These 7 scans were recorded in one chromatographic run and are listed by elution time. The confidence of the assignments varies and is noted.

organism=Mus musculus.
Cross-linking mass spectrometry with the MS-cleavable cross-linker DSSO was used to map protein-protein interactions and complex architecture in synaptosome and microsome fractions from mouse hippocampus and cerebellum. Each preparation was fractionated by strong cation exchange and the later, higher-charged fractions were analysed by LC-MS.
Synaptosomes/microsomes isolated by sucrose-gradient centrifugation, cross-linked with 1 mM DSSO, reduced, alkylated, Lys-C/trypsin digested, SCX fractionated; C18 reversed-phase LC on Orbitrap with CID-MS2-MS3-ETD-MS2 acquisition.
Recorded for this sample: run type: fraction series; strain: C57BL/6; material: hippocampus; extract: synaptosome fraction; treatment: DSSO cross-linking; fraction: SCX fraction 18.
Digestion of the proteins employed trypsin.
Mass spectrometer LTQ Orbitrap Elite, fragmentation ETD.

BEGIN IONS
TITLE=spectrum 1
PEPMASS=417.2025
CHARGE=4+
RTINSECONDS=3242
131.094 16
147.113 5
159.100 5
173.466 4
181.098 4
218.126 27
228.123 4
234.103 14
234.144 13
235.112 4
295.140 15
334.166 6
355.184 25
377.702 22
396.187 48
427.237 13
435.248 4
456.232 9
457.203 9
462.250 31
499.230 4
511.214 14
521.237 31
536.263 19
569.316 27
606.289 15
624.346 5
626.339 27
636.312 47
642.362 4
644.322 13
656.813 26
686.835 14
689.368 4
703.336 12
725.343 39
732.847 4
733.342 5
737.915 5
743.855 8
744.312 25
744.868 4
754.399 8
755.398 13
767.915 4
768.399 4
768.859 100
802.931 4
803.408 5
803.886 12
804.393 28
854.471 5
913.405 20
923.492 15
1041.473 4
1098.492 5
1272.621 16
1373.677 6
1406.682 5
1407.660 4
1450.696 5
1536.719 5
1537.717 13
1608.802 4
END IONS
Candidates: no peptide assigned

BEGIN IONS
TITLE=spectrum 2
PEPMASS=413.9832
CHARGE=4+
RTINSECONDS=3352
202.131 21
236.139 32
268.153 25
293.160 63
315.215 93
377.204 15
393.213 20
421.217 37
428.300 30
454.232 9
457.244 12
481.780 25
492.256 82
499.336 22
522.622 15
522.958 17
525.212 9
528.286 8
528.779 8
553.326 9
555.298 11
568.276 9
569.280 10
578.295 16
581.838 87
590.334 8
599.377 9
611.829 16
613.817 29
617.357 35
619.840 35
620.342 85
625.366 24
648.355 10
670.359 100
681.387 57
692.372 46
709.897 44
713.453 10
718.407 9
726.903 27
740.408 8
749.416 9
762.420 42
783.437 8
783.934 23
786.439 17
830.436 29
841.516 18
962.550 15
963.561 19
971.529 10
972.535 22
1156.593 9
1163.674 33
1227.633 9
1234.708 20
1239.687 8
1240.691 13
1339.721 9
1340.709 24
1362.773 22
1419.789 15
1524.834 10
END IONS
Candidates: unassigned

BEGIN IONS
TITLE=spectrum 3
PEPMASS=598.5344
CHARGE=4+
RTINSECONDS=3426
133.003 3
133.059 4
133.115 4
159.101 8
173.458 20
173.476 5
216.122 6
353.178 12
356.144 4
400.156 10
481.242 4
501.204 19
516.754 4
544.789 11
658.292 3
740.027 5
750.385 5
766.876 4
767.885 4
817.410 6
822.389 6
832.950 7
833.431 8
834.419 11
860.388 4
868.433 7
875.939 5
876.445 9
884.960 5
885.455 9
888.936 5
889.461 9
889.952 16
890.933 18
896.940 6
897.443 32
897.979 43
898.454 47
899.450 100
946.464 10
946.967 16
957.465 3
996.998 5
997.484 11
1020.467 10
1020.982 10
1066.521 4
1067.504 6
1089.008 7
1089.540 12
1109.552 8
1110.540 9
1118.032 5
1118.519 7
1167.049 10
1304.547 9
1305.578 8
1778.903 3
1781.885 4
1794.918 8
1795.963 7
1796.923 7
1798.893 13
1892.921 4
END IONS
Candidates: unidentified

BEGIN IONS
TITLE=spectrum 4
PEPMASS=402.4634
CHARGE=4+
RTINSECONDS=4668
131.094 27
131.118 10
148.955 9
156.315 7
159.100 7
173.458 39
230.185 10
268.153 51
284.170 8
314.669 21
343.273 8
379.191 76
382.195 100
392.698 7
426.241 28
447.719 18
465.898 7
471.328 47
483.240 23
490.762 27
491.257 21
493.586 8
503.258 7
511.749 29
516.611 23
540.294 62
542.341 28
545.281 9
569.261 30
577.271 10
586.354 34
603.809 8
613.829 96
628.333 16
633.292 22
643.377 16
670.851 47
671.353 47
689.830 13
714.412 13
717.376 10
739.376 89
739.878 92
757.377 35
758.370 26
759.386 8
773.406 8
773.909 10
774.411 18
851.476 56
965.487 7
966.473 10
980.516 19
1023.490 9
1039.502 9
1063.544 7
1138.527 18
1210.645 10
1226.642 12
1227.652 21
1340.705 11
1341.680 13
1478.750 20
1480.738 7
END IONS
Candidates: not identified

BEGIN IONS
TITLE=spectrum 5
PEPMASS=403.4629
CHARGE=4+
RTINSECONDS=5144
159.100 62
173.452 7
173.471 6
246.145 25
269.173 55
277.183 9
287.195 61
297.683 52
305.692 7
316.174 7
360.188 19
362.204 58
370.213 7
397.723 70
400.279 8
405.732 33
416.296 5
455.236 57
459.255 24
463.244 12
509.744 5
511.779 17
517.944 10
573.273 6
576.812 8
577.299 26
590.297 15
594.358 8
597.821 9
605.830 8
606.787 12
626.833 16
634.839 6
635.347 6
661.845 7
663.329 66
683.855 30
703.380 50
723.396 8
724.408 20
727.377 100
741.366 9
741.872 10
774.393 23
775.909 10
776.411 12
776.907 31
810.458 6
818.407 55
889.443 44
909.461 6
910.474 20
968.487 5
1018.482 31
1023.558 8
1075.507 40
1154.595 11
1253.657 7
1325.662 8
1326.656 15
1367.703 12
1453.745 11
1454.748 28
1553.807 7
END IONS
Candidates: no confident match

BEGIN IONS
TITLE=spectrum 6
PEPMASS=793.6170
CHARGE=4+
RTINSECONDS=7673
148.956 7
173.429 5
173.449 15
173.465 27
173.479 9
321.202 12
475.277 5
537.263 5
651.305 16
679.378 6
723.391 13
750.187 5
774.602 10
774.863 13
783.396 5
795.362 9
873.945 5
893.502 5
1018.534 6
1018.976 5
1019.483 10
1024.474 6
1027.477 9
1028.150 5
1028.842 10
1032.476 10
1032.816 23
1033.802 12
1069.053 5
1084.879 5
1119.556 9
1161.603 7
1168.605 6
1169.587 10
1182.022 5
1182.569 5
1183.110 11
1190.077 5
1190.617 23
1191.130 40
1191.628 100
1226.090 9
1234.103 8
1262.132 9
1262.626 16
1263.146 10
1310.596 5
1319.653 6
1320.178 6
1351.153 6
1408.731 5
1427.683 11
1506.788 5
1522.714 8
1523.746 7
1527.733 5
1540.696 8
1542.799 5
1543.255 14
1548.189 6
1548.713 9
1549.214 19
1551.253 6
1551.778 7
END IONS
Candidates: none found

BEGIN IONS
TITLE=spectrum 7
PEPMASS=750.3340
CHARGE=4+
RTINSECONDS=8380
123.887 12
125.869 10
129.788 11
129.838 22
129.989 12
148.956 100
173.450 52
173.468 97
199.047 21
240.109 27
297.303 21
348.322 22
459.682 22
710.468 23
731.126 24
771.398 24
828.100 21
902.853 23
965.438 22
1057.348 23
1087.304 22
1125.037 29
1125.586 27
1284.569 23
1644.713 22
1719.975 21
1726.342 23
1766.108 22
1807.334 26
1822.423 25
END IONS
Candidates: unassigned